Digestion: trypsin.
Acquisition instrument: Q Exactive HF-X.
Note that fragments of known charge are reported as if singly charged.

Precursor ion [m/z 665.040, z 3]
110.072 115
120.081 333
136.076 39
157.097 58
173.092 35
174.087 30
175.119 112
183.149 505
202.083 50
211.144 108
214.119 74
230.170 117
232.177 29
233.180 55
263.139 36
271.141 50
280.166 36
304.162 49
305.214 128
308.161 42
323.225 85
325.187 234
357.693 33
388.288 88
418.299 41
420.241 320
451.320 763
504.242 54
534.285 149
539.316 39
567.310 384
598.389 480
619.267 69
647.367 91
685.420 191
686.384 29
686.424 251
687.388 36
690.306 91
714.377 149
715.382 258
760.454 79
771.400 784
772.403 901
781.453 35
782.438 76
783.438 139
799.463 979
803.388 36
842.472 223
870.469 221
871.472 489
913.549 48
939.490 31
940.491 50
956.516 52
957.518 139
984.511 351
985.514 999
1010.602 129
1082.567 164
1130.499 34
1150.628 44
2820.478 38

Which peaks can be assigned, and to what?
451.32	y1+ +K[TMTpro]
598.39	y2+ +F
685.42	y3+ +S
799.46	y4+ +N
420.24	b1+ +[TMTpro]-D
567.31	b2+ +F
714.38	b3+ +F
771.40	b4+ +G
870.47	b5+ +V
984.51	b6+ +N
781.45	y4-H2O+
782.44	y4-NH3+
539.32	a2+
686.38	a3+
842.47	a5+
956.52	a6+
157.10	internal GV
174.09	internal NS-CO
183.15	internal PI-CO
202.08	internal NS
211.14	internal PI
214.12	internal VN
271.14	internal GVN
325.19	internal NPI
120.08	imm F
305.21	whole tag

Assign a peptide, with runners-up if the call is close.
  [TMTpro]-DFFGVNPINSFK[TMTpro]: 0.99

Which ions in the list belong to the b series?
b1, b2, b3, b4, b5 and b6.

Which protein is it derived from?
Sarcalumenin (SRL, A0A9F2R2A7), residues 709 to 720.